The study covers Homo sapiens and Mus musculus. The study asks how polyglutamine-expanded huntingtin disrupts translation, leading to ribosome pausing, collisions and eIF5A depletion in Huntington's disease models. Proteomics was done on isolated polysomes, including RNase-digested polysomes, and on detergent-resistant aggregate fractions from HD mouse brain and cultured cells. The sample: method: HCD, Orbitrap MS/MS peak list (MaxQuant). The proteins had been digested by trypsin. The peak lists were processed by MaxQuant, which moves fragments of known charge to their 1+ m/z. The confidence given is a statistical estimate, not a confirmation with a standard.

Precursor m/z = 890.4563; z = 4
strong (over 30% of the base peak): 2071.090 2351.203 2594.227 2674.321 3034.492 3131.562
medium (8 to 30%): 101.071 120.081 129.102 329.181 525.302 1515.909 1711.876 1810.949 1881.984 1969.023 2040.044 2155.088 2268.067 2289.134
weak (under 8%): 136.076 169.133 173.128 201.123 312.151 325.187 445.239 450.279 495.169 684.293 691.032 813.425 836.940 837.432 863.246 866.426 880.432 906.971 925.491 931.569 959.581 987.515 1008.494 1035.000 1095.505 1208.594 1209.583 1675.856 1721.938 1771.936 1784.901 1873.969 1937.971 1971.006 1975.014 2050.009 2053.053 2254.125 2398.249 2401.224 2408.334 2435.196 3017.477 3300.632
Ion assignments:
immonium Q: 101.071
immonium F: 120.081
y(1)-H2O: 129.102
immonium Y: 136.076
a(2): 173.128
b(2): 201.123
b(3)-NH3: 312.151
internal VQP: 325.187
b(3): 329.181
y(3): 450.279
b(5): 525.302
b(11): 1095.505
b(12): 1208.594
y(14): 1711.876
y(15): 1810.949
y(16): 1881.984
y(17): 1969.023
y(18): 2040.044
y(19): 2155.088
y(20): 2254.125
y(21): 2351.203
y(28)-NH3: 3017.477
y(28): 3034.492
Top candidate: TVQPVPM[+15.9949]GPDGLPVDASAVSNNYIQTLGRDFRK
Chance of being right: 0.90
Other candidates: nothing close
Molecular formula: C155H248N44O50S; Backbone bonds with an ion: 13 of 32; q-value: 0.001; Neutral mass: 3557.796 Da; Order taken from the database: T1-V2, P4-V5, P6-G11, S20-D30, F31-K33